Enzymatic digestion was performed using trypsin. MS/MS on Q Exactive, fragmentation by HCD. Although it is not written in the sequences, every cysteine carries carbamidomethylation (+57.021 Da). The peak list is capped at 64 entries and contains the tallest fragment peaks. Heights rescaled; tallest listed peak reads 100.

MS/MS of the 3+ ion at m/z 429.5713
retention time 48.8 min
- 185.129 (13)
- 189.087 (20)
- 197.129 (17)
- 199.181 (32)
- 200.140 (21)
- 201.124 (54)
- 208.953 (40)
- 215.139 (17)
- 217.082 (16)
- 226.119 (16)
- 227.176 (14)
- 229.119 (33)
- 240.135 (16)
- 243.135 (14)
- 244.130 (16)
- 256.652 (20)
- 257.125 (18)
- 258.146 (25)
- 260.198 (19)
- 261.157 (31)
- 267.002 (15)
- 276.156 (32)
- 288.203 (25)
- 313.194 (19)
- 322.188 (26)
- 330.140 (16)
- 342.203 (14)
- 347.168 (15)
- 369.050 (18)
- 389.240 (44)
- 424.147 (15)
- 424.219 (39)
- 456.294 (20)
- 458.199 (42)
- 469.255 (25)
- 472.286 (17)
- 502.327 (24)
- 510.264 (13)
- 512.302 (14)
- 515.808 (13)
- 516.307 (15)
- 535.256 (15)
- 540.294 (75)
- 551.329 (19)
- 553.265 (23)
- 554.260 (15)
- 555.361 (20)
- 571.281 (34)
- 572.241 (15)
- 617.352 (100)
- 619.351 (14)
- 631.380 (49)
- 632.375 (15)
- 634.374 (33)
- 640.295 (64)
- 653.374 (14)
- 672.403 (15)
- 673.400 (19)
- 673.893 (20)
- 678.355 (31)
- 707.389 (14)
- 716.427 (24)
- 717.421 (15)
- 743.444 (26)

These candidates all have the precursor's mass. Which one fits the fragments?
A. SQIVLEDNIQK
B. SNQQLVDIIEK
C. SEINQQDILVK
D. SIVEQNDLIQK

B, namely SNQQLVDIIEK.

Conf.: 0.99
Matched peaks:
ion	m/z
y5	617.352
y3	389.240
b4	458.199
b5	571.281
y2	276.156
y2-H2O	258.146
y6	716.427
y4	502.327
b5-H2O	553.265
b3	330.140
b5-NH3	554.260
internal-DII	342.203